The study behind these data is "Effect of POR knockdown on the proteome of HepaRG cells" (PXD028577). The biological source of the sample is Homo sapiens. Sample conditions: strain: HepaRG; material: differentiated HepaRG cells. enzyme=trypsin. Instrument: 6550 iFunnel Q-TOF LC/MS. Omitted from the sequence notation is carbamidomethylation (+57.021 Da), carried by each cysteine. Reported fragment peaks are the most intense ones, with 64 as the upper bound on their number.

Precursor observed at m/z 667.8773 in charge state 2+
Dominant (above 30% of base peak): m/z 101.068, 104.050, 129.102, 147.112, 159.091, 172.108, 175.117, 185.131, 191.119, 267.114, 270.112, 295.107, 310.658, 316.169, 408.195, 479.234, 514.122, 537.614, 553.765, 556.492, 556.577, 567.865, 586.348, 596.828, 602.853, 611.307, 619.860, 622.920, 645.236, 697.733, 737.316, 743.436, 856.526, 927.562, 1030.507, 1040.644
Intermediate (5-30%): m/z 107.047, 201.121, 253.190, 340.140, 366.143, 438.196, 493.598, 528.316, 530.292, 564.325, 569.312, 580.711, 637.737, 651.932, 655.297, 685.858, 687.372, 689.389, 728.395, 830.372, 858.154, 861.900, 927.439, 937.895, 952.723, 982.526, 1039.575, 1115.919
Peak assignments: 175.12 = y1 +R, 743.44 = y6, 856.53 = y7 +I, 927.56 = y8 +A, 1040.64 = y9 +L, 586.35 = y10^2 +M, 295.11 = b2 +YM, 408.20 = b3 +L, 479.23 = b4 +A, 267.11 = a2, 316.17 = int. MLA
ID: YMLAIVQDILR [very strong]
Modifications: none; Molecular formula: C61H103N15O16S; Share of listed intensity explained: 25%; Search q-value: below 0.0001; Protein's organism: Homo sapiens